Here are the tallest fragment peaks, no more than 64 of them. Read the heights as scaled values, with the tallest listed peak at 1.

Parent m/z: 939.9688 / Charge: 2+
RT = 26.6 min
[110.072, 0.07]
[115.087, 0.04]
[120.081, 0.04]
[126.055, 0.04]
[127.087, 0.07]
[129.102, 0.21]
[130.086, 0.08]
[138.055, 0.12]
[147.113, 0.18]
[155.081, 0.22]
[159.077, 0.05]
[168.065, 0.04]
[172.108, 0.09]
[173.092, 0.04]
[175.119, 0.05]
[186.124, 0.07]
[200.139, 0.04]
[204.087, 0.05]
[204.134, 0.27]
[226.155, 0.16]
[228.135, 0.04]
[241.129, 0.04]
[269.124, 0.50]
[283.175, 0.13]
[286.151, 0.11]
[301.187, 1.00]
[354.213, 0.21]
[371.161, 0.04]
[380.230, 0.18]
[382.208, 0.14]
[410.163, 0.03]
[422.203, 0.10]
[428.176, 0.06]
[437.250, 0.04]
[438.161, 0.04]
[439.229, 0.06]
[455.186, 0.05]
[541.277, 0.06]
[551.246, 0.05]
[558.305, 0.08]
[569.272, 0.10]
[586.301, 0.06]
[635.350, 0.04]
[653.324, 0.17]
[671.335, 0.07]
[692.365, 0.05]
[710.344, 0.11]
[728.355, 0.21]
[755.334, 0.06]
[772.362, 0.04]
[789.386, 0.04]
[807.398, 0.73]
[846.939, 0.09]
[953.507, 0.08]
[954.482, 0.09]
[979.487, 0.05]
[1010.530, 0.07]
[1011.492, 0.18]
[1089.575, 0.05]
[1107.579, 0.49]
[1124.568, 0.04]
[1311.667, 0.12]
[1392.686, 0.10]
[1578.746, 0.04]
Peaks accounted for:
* 120.081 = Imm-F
* 127.087 = PG-CO internal
* 129.102 = y1-H2O+
* 130.086 = y1-NH3+
* 147.113 = y1+
* 155.081 = PG internal
* 159.077 = a2+
* 186.124 = y2-H2O+
* 200.139 = NI-CO internal
* 204.134 = y2+
* 226.155 = PK internal
* 228.135 = NI internal
* 269.124 = PGN internal
* 283.175 = y3-H2O+
* 301.187 = y3+
* 380.230 = PGPK internal
* 382.208 = PGNI internal
* 437.250 = PGPKG internal
* 438.161 = b5-NH3+
* 439.229 = PGNIG internal
* 455.186 = b5+
* 551.246 = b6-NH3+
* 586.301 = PGNIGF internal
* 671.335 = y7+
* 710.344 = y8-H2O+
* 728.355 = y8+
* 755.334 = b8-NH3+
* 772.362 = b8+
* 846.939 = y18++
* 953.507 = y10+
* 1010.530 = y11+
* 1089.575 = y12-H2O+
* 1107.579 = y12+
* 1311.667 = y14+
* 1578.746 = b17+
Putative peptide: GEPGNIGFPGPKGPTGDPGK
How sure: 0.99
Not ruled out: n/a
Mods: none
Calculated monoisotopic mass: 1877.9272 Da
Protein match: Collagen alpha-2(I) chain (COL1A2, P08123)
Location: 487-506
Protein's organism: Homo sapiens
Neutral mass: 1877.923 Da
Order taken from the database: G1-E2, P3-N5, G7-F8, P11-K12, P14-D17

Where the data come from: This sample is of Homo sapiens origin. The sample: strain: normal human dermal fibroblasts (primary); material: cell culture supernatant (secreted proteins); treatment: untreated control; method: label-free DDA, Q Exactive. Protein cleavage by trypsin. Fragmented by HCD.